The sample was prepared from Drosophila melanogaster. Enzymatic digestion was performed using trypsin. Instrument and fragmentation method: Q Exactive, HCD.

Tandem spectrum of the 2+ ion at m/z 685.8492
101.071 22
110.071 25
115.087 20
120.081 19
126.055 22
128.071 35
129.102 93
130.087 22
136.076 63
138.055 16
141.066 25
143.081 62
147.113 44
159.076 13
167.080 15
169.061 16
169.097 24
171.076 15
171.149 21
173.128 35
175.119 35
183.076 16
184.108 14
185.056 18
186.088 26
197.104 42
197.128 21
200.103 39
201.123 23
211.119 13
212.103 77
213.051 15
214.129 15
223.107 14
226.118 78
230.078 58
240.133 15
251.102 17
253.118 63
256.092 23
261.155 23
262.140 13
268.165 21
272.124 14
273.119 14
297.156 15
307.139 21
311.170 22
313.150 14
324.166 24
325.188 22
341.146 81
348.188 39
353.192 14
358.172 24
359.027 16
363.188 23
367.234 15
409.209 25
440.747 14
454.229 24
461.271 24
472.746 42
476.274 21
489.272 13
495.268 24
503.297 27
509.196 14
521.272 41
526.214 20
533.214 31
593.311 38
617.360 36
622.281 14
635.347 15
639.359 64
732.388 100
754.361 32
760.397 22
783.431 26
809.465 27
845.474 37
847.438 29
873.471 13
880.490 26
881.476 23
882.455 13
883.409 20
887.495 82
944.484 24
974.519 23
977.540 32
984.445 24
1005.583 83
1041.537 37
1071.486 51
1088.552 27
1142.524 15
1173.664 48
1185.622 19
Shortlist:
- ANPNEIN(deam)GVLSNK, 99%
Chemical formula: C57H95N17O22; Calculated monoisotopic mass: 1369.6838 Da; Bonds covered: 10 of 12; Residues whose order the peaks leave open: A1-N2, G8-V9
Interpreted peaks:
y1-H2O 129.10
y1-NH3 130.09
y1 147.11
b2-NH3 169.06
b2 186.09
y2 261.16
y3 348.19
y4 461.27
b5-NH3 509.20
y11++ 593.31
y6 617.36
b6-NH3 622.28
y7 732.39
y8 845.47
y9 974.52
y10 1088.55
y11 1185.62